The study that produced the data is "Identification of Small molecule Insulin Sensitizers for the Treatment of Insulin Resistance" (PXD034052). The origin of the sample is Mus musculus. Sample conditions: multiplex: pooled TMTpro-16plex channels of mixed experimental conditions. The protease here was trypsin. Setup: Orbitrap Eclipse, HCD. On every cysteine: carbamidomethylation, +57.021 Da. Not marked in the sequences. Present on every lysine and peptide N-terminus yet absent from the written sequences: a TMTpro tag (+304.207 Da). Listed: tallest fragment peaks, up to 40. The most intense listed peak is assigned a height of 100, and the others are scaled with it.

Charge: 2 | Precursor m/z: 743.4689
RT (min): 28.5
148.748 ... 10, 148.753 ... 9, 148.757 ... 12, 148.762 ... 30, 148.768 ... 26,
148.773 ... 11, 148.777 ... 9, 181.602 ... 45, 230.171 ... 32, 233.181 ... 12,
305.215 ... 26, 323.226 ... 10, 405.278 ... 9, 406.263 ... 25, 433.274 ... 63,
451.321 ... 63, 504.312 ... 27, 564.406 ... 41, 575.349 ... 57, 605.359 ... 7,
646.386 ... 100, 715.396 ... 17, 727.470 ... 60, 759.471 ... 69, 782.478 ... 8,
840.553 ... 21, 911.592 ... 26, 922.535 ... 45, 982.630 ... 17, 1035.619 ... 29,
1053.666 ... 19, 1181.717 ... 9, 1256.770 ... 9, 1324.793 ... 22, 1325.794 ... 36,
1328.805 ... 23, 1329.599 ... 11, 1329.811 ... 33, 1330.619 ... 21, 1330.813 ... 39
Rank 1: QAAAIYLK (secure)
Chemical formula: C57[13C]14H118N12[15N]4O17
Monoisotopic mass: 1484.9212 Da
Cleavages seen: 7 of 7
Protein's organism: Mus musculus
What each peak is: b(4) = 646.386 | b(5) = 759.471 | y(1) = 451.321 | b(1) = 433.274 | y(3) = 727.470 | b(3) = 575.349 | b(6) = 922.535 | y(2) = 564.406 | b(7) = 1035.619 | b(2) = 504.312 | tag ion = 305.215 | y(5) = 911.592 | y(4) = 840.553 | y(7) = 1053.666 | y(6) = 982.630 | a(1) = 405.278